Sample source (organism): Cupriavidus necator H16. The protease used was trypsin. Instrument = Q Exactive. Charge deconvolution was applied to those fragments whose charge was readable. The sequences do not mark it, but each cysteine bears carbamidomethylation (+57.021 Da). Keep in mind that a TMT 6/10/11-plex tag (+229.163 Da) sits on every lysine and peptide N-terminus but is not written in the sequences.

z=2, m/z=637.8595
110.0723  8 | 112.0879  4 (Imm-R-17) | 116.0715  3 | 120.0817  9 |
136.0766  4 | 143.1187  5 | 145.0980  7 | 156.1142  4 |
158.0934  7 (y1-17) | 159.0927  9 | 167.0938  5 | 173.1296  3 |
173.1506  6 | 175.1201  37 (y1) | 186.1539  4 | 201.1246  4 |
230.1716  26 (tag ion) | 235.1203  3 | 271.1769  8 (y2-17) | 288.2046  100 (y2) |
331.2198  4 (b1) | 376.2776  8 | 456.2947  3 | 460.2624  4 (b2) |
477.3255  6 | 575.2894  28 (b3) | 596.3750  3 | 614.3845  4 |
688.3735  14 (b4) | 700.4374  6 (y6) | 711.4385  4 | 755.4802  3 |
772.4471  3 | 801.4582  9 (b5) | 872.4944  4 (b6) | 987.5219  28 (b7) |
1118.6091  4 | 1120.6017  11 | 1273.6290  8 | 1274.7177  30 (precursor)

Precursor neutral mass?
Neutral mass = 2 × (m/z − 1.00728) = 1273.704 Da.

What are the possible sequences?
TEDIIADIR 99%

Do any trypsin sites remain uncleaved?
It has none.

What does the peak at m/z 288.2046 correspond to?
m/z 288.2046 is assigned as y2, that is, the last 2 residues (IR), charge 1+.

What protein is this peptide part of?
3,4-dihydroxy-2-butanone 4-phosphate synthase (ribBA, Q0K7U0), residues 48 to 56; number of other genes with the same peptide: 1.

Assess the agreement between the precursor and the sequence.
With a calculated m/z of 637.8613, the error comes to -2.8 ppm.